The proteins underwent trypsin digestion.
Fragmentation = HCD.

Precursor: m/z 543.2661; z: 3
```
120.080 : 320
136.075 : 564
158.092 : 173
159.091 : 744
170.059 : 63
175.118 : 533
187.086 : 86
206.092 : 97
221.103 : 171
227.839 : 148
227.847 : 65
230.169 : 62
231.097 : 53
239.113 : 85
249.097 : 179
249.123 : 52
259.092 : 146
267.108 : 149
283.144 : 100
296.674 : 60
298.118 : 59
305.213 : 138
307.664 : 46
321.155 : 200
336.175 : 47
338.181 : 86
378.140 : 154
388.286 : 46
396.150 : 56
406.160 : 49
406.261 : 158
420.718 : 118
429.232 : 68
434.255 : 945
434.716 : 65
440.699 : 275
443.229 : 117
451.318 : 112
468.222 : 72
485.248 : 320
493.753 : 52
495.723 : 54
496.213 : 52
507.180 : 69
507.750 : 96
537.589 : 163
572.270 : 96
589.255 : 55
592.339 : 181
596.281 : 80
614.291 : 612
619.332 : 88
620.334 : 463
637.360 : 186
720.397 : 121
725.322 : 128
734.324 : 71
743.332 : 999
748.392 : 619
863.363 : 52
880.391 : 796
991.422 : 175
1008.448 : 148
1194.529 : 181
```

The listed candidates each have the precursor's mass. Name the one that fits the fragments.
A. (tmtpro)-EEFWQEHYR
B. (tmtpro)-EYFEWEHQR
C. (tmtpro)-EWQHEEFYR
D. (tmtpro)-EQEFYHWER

It is C, (tmtpro)-EWQHEEFYR.

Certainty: 0.99
Fragment assignments: imm F at 120.080, imm Y at 136.075, y1-NH3 at 158.092, imm W at 159.091, y1 at 175.118, internal EE-CO at 231.097, internal HE-CO at 239.113, internal HE-H2O at 249.097, internal EE at 259.092, internal HE at 267.108, cleaved tag at 305.213, y2-NH3 at 321.155, y2 at 338.181, internal HEE-H2O at 378.140, internal HEE at 396.150, internal EEF at 406.160, a1 at 406.261, b1 at 434.255, b4-NH3^2+ at 434.716, y6^2+ at 440.699, b4^2+ at 443.229, y3-NH3 at 468.222, y3 at 485.248, y7-H2O^2+ at 495.723, y7-NH3^2+ at 496.213, b5^2+ at 507.750, precursor-NH3^3+ at 537.589, b6^2+ at 572.270, y8-NH3^2+ at 589.255, a2 at 592.339, y4-H2O at 596.281, y4 at 614.291, b2 at 620.334, a3 at 720.397, y5-H2O at 725.322, y5 at 743.332, b3 at 748.392, y6-NH3 at 863.363, y6 at 880.391, y7-NH3 at 991.422, y7 at 1008.448, y8 at 1194.529